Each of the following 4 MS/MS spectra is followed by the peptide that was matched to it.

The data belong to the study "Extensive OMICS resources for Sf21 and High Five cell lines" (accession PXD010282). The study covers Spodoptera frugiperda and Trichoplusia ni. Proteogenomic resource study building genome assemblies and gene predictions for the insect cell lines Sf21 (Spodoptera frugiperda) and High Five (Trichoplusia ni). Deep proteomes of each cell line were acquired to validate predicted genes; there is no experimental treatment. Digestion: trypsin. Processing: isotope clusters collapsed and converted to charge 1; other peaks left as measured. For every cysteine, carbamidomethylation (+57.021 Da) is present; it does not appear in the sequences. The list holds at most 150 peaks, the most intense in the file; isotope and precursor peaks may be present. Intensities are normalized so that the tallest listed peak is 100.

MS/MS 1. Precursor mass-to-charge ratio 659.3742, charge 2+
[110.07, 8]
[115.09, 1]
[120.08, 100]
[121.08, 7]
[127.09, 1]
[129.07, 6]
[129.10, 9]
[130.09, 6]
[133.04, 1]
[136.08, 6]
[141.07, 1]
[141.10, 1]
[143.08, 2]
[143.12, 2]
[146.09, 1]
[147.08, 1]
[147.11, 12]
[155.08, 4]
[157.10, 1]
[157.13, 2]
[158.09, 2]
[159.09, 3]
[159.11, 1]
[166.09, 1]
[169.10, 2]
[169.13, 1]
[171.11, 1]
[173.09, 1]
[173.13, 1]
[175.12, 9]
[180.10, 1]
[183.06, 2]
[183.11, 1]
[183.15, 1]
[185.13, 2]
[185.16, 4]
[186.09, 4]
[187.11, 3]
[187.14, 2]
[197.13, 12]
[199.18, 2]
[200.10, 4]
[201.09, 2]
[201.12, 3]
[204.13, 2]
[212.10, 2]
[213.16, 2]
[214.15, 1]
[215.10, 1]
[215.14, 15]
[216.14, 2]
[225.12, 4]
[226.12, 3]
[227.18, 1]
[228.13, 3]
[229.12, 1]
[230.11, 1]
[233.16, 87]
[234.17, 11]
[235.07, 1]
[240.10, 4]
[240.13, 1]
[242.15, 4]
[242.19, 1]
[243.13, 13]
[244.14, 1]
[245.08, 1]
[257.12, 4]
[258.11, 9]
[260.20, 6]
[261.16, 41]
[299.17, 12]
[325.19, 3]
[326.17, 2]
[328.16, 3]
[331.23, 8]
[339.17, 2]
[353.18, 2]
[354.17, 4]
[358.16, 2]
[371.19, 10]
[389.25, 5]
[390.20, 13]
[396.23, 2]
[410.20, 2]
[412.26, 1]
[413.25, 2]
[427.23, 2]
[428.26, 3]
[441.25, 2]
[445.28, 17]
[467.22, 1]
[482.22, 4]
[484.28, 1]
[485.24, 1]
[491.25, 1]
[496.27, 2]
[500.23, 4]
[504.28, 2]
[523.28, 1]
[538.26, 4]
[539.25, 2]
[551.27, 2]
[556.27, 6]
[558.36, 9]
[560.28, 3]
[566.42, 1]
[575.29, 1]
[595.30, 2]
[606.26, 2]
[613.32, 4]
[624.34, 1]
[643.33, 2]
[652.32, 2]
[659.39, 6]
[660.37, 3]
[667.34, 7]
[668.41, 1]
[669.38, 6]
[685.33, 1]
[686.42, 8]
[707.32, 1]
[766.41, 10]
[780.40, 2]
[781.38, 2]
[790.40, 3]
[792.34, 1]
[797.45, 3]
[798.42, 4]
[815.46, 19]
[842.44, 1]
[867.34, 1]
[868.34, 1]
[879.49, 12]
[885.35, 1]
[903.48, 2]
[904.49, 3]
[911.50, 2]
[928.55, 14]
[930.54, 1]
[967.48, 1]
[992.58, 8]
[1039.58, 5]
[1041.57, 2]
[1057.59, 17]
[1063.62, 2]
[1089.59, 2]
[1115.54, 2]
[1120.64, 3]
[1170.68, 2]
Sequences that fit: {"FLEIEQINALK": "99%"}
Assigned peaks: F immonium 120.08, F immonium iso1 121.08, y1-H2O 129.10, y1-NH3 130.09, y1 147.11, int(AL-CO) 157.13, int(NA-CO) 158.09, int(AL) 185.13, int(NA) 186.09, int(QI-CO) 214.15, int(LE-CO) 215.14, int(LE-CO) iso1 216.14, int(LE-H2O) 225.12, int(IN) 228.13, int(EQ-CO) 230.11, a2 233.16, a2 iso1 234.17, int(EQ-H2O) 240.10, int(QI) 242.15, y2-H2O 242.19, int(LE) 243.13, int(LE) iso1 244.14, int(EQ) 258.11, y2 260.20, b2 261.16, int(INA) 299.17, y3 331.23, int(IEQ-H2O) 353.18, int(IEQ) 371.19, b3 390.20, int(INAL) 412.26, int(QINA) 427.23, y4 445.28, int(EIEQ) 500.23, y5 558.36, y6 686.42, y7-H2O 797.45, y7 815.46, y8 928.55, y9-H2O 1039.58, y9 1057.59, y10 1170.68

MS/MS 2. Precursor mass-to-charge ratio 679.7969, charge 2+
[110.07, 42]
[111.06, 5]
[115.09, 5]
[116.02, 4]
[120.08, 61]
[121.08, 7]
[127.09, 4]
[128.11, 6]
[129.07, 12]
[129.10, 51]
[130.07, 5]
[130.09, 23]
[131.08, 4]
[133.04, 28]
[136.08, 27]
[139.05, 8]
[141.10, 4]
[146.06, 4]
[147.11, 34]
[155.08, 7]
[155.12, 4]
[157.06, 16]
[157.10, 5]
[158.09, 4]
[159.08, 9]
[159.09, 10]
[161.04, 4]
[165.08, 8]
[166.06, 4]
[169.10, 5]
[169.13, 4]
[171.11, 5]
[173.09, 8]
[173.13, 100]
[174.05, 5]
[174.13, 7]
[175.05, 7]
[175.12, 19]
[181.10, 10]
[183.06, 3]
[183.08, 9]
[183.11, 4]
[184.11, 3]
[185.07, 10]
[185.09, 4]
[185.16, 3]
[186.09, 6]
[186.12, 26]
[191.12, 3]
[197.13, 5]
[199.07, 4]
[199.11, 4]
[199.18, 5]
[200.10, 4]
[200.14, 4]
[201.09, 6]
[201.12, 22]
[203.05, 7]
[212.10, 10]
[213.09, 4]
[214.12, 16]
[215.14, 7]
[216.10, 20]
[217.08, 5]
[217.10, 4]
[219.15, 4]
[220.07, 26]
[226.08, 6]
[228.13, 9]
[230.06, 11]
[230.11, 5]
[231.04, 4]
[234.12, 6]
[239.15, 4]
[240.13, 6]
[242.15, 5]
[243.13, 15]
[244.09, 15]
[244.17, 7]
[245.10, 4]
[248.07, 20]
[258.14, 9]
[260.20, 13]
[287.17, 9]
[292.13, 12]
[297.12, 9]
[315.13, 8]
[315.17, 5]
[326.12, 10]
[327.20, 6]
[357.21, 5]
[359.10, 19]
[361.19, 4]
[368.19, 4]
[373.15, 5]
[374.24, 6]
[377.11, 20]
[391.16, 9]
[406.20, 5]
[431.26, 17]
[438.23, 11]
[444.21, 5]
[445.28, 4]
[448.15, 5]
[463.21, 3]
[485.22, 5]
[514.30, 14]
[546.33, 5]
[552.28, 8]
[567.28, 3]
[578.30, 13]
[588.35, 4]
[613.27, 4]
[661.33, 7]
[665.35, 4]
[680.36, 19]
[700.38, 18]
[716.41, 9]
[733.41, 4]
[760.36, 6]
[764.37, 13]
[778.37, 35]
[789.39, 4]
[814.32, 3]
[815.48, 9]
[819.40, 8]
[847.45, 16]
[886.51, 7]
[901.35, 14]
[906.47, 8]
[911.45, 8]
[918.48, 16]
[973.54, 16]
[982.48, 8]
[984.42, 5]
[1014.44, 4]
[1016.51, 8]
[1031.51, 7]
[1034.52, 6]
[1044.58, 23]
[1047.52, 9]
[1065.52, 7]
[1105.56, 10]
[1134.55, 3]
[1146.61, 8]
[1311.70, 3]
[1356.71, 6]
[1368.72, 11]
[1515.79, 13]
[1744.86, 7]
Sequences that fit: {"CSEAFWM[Oxidation]GNLK": "99%"}
Assigned peaks: F immonium 120.08, F immonium iso1 121.08, y1-H2O 129.10, y1-NH3 130.09, a1 133.04, y1 147.11, W immonium 159.09, a2 220.07, b2-H2O 230.06, b2 248.07, y2 260.20, y3-NH3 357.21, b3-H2O 359.10, y3 374.24, b3 377.11, y4 431.26, b4 448.15, y5-CH4SO 514.30, y5 578.30, y6-CH4SO 700.38, y6 764.37, y7-CH4SO 847.45, y7 911.45, y8-CH4SO 918.48, y8 982.48, y9-CH4SO 1047.52, y10-CH4SO 1134.55

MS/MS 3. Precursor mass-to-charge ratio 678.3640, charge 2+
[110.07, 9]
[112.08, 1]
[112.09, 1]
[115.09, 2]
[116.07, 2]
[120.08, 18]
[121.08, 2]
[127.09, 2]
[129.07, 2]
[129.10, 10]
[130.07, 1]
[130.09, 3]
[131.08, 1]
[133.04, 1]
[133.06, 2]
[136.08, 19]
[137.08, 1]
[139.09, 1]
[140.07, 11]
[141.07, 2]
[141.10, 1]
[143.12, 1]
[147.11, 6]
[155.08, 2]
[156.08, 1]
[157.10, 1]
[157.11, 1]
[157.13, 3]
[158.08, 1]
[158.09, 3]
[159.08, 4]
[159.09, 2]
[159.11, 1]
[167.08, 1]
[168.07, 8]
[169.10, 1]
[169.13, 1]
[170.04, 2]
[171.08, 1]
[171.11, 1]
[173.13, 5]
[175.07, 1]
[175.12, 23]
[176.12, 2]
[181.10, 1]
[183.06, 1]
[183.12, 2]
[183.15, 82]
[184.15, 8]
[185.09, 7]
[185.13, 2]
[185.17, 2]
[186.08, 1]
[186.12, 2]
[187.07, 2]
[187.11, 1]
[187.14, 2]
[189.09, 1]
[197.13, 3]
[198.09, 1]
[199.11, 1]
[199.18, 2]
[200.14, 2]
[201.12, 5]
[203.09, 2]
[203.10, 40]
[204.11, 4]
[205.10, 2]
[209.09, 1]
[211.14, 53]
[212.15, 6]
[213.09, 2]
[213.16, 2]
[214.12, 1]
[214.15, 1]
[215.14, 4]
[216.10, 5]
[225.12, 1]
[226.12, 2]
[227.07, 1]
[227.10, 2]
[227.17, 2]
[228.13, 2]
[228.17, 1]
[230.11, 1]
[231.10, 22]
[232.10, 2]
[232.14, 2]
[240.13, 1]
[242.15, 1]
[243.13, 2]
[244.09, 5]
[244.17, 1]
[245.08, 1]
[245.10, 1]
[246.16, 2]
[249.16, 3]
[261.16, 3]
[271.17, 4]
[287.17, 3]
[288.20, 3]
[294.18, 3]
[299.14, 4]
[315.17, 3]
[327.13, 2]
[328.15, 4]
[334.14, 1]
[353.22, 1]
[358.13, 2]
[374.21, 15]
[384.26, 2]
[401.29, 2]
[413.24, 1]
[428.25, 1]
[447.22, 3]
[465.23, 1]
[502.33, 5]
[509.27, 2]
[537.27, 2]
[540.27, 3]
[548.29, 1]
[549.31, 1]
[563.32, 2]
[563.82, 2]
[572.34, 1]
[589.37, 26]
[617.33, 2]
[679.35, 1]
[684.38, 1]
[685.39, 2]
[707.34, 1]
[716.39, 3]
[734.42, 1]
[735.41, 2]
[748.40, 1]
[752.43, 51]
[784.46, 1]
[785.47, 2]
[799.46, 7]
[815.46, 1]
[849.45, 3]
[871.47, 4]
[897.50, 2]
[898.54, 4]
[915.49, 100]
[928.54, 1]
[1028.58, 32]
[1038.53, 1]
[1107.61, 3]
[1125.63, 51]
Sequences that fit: {"TEPLYYSTLLR": "99%"}
Assigned peaks: R-NH3 immonium 112.09, Y immonium 136.08, Y immonium iso1 137.08, y1-H2O 157.11, y1-NH3 158.09, int(ST-H2O) 171.08, y1 175.12, y1 iso1 176.12, int(PL-CO) 183.15, int(PL-CO) iso1 184.15, int(TL-CO) 187.14, int(ST) 189.09, int(TL-H2O) 197.13, int(EP-CO) 199.11, int(LL-CO) 199.18, a2 203.10, a2 iso1 204.11, int(EP-H2O) 209.09, int(PL) 211.14, int(PL) iso1 212.15, b2-H2O 213.09, int(TL) 215.14, int(EP) 227.10, int(LL) 227.17, b2 231.10, b2 iso1 232.10, y2-NH3 271.17, y2 288.20, int(YY-CO) 299.14, int(YY) 327.13, b3 328.15, int(PLY) 374.21, y3-NH3 384.26, y3 401.29, int(YSTL) 465.23, y4 502.33, int(PLYY) 537.27, y9^2+ 563.32, y5-NH3 572.34, y5 589.37, y6-H2O 734.42, y6 752.43, y7 915.49, y8 1028.58, y9-H2O 1107.61, y9 1125.63

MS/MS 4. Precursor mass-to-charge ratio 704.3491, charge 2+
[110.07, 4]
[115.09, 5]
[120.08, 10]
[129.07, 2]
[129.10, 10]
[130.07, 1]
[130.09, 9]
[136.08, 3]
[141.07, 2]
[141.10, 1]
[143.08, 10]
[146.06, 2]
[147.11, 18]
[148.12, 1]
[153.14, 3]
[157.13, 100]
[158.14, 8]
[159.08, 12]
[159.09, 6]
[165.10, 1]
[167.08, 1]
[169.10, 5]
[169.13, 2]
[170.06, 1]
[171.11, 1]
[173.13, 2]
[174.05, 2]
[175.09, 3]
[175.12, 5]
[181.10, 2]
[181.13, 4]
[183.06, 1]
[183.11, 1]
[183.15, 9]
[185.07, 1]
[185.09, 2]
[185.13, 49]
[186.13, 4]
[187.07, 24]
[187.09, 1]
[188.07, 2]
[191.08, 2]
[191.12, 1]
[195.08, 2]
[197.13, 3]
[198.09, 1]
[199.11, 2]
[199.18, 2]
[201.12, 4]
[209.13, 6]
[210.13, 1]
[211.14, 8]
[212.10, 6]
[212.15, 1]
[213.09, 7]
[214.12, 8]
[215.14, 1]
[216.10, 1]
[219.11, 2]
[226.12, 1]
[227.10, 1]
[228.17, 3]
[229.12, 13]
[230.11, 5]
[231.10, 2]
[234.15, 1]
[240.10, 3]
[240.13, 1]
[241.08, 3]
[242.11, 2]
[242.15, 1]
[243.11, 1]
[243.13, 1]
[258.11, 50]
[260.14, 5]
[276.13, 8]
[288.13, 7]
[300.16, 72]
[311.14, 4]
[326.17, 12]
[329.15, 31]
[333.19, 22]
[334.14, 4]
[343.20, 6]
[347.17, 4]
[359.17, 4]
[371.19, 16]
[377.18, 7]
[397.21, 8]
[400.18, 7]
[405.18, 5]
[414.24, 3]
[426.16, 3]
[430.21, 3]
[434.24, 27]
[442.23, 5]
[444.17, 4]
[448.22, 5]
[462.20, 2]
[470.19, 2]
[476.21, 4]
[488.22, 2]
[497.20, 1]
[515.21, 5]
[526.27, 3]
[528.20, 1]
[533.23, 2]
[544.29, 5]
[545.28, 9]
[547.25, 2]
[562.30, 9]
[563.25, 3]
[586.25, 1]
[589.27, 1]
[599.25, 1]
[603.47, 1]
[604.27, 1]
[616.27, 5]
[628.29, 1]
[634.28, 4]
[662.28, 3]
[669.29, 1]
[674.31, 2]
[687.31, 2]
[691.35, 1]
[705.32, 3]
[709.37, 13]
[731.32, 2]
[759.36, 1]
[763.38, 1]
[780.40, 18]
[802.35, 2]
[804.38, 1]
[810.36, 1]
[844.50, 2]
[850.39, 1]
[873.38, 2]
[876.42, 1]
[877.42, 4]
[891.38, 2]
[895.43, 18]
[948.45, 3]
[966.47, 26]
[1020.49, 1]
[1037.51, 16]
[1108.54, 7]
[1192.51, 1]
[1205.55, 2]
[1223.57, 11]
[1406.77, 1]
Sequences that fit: {"ALDAAADAFQTWK": "99%"}
Assigned peaks: int(AA-CO) 115.09, F immonium 120.08, y1-H2O 129.10, y1-NH3 130.09, int(AA) 143.08, y1 147.11, y1 iso1 148.12, a2 157.13, a2 iso1 158.14, int(DA-CO) 159.08, W immonium 159.09, b2 185.13, b2 iso1 186.13, int(DA) 187.07, int(DA) iso1 188.07, int(AF-CO) 191.12, int(LD-CO) 201.12, int(QT-H2O) 212.10, int(AAA) 214.12, int(AF) 219.11, int(LD) 229.12, int(QT) 230.11, int(DAA) 258.11, int(TW-CO) 260.14, int(FQ) 276.13, int(TW) 288.13, b3 300.16, int(DAAA) 329.15, y2 333.19, int(DAF) 334.14, a4 343.20, int(AFQ) 347.17, int(FQT-H2O) 359.17, b4 371.19, int(FQT) 377.18, int(ADAF) 405.18, a5 414.24, y3 434.24, b5 442.23, y7^2+ 448.22, int(DAFQ) 462.20, y4-H2O 544.29, y4 562.30, b7 628.29, y5-H2O 691.35, y5 709.37, y6-NH3 763.38, y6 780.40, y7-H2O 877.42, y7 895.43, y8-H2O 948.45, y8 966.47, y9 1037.51, y10 1108.54, y11-H2O 1205.55, y11 1223.57